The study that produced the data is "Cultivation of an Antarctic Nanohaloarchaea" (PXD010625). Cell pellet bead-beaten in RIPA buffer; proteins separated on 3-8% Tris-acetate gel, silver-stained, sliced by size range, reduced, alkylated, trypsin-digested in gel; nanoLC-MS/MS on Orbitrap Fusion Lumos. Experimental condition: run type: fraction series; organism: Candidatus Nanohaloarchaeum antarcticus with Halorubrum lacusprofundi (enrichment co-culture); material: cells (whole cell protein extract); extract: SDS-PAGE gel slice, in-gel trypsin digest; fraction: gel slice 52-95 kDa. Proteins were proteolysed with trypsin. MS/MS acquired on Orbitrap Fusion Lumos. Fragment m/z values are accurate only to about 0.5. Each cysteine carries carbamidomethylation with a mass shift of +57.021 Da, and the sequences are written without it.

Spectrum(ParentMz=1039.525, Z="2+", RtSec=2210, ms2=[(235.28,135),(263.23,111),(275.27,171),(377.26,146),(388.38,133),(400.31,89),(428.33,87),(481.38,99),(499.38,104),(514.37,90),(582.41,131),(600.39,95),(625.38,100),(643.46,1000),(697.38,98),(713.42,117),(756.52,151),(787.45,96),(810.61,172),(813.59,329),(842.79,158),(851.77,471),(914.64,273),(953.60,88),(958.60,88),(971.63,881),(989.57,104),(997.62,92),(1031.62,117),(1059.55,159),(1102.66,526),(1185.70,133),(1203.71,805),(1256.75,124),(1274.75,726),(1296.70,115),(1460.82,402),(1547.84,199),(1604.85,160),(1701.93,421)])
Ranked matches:
#1 YVNPGSWATMGTGLPSAIGAK (confidence 99%)
Modifications: none
Formula: C93H144N24O28S
Share of listed intensity explained: 82%
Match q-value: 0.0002
Observed mass: 2077.035 Da
Stretches of unproven order: Y1-V2, P15-A17, G19-K21
Peak annotations:
m/z 275.27: y3
m/z 388.38: y4
m/z 643.46: y7
m/z 756.52: y8
m/z 813.59: y9
m/z 914.64: y10
m/z 971.63: y11
m/z 1102.66: y12
m/z 1203.71: y13
m/z 1274.75: y14
m/z 1460.82: y15
m/z 1547.84: y16
m/z 1604.85: y17
m/z 1701.93: y18
m/z 851.77: y18²⁺
m/z 263.23: b2
m/z 377.26: b3
m/z 625.38: y7-H2O
m/z 953.60: y11-H2O
m/z 1185.70: y13-H2O
m/z 1256.75: y14-H2O
m/z 514.37: b5-NH3
m/z 600.39: b6-H2O
m/z 787.45: b7-NH3
m/z 235.28: a2